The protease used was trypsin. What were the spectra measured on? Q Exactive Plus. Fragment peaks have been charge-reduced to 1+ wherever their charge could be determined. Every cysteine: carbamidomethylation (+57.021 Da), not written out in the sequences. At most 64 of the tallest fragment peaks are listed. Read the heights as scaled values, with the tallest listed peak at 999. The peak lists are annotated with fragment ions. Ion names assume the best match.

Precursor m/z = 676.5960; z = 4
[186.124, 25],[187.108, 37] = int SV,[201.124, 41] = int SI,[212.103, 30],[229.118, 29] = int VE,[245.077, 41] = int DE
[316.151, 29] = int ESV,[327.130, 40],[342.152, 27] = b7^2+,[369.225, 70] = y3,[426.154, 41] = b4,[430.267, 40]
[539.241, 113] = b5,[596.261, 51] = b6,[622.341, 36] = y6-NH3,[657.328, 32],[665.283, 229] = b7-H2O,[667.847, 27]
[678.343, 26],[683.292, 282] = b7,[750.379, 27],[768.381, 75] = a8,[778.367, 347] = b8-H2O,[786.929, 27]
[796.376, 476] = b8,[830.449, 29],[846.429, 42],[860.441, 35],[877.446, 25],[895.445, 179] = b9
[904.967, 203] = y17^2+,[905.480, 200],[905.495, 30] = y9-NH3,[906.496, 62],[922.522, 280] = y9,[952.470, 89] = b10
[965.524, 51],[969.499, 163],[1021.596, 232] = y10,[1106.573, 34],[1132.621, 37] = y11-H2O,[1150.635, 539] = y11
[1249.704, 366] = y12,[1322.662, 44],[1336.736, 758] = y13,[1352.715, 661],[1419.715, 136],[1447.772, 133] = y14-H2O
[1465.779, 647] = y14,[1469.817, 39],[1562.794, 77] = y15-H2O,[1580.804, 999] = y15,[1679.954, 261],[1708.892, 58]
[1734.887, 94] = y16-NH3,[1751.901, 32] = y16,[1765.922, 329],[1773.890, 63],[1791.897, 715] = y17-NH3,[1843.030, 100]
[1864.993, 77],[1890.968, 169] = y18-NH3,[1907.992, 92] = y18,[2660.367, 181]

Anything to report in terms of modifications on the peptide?
Yes, it carries carbamylation on K11.

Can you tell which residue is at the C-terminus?
R = arginine.

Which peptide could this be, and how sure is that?
HGCALGSIVGK(carb)DESVEVPSVGGRPPR - 90%

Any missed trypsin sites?
Missed sites: 0.